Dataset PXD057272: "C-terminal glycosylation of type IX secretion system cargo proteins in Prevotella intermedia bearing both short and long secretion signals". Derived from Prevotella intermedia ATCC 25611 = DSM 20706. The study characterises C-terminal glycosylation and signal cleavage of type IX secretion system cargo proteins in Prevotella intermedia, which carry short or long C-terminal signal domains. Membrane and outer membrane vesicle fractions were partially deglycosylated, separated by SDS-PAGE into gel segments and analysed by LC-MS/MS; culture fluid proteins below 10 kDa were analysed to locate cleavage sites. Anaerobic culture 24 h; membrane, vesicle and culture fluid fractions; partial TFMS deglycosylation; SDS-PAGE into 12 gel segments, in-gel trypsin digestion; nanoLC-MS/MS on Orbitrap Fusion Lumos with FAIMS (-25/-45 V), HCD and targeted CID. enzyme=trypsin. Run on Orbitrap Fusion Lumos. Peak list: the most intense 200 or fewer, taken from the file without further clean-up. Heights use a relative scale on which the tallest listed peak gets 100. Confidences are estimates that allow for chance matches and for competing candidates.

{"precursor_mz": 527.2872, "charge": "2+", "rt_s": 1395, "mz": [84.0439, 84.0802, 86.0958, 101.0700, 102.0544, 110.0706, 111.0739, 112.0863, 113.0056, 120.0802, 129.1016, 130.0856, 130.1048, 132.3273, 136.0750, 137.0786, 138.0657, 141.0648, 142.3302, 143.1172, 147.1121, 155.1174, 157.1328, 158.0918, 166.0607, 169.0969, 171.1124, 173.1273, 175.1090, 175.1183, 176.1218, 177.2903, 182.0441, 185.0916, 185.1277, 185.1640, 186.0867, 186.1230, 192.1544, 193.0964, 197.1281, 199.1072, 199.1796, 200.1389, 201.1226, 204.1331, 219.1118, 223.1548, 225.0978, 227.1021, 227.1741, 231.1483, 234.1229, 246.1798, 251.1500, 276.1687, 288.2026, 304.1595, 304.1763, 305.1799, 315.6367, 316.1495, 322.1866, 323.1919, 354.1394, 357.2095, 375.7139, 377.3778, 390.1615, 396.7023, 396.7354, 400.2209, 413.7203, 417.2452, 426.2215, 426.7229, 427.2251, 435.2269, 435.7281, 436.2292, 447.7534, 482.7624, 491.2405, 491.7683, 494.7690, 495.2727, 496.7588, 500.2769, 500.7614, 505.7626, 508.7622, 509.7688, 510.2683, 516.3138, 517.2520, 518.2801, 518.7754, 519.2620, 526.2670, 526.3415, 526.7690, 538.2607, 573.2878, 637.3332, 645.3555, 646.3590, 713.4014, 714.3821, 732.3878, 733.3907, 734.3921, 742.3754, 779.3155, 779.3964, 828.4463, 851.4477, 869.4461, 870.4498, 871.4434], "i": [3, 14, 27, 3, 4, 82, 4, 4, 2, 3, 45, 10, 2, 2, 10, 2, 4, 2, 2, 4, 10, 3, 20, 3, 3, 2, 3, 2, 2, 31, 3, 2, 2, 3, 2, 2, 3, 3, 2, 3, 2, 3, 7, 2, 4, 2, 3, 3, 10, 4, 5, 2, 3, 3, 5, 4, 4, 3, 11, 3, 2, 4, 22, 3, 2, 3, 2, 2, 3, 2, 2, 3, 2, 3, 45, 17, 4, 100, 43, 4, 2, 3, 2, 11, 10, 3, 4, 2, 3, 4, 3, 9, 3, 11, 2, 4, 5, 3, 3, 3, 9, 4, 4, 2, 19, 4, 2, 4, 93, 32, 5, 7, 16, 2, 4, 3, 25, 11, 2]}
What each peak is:
84.04: imm(E-H2O)
86.10: imm(L/I)
102.05: imm(E)
110.07: imm(H)
111.07: imm(H) 13C
112.09: imm(R-NH3)
157.13: a2
158.09: y1-NH3
175.12: y1
176.12: y1 13C
185.13: b2
223.15: int. LH-CO
225.10: int. HS
251.15: int. LH
304.16: y2
304.18: b3-H2O
305.18: b3-H2O 13C
316.15: int. SEV
322.19: b3
323.19: b3 13C
354.14: int. HSE
375.71: b7 2+
400.22: y3-NH3
417.25: y3
426.22: y7-H2O 2+
426.72: y7-H2O 2+ 13C
427.23: y7-H2O 2+ 13C2
435.23: y7 2+
435.73: y7 2+ 13C
436.23: y7 2+ 13C2
482.76: y8-H2O 2+
491.77: y8 2+
510.27: a5
516.31: y4
518.28: prec-H2O 2+
518.78: prec-NH3 2+
538.26: b5
637.33: b6
645.36: y5
646.36: y5 13C
714.38: y6-H2O
732.39: y6
733.39: y6 13C
734.39: y6 13C2
869.45: y7
870.45: y7 13C
Leading candidate: ALHSEVLER
Match probability: 0.99
Mods: none; Molecular formula: C45H76N14O15; Calculated monoisotopic mass: 1052.5615 Da; Precursor error: -1.5 ppm; Share of listed intensity explained: 69%; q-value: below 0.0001; Residues the ladder does not order: none